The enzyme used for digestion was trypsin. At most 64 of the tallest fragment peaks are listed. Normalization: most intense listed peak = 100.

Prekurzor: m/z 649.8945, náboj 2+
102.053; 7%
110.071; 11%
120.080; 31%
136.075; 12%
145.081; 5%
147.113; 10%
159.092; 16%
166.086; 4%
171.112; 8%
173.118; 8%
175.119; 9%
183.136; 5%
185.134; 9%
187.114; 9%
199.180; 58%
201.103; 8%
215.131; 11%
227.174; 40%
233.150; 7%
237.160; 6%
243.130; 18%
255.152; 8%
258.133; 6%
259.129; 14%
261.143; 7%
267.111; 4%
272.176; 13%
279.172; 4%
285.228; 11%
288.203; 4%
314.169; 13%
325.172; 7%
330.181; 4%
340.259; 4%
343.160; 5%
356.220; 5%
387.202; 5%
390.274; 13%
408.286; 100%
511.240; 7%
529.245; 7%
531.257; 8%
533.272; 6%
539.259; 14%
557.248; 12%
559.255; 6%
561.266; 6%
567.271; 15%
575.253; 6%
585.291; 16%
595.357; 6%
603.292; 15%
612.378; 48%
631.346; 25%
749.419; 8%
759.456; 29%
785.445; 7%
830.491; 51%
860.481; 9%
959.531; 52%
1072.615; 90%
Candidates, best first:
#1 IILEAFPNLLR, firm, 99%
Mods: none
Monoisotopic mass: 1297.7758 Da
Precursor error: -1.0 ppm
Matched intensity: 46%
Bond coverage: 7 of 10
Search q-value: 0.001
Neutral mass: 1297.774 Da
Stretches of unproven order: P7-L9
Marked peaks: F immonium (120.080) | y1 (175.119) | a2 (199.180) | b2 (227.174) | y2 (288.203) | internal LEA (314.169) | b3 (340.259) | internal ILE (356.220) | y5-NH3 (595.357) | y5 (612.378) | y6 (759.456) | y7 (830.491) | y8 (959.531) | y9 (1072.615)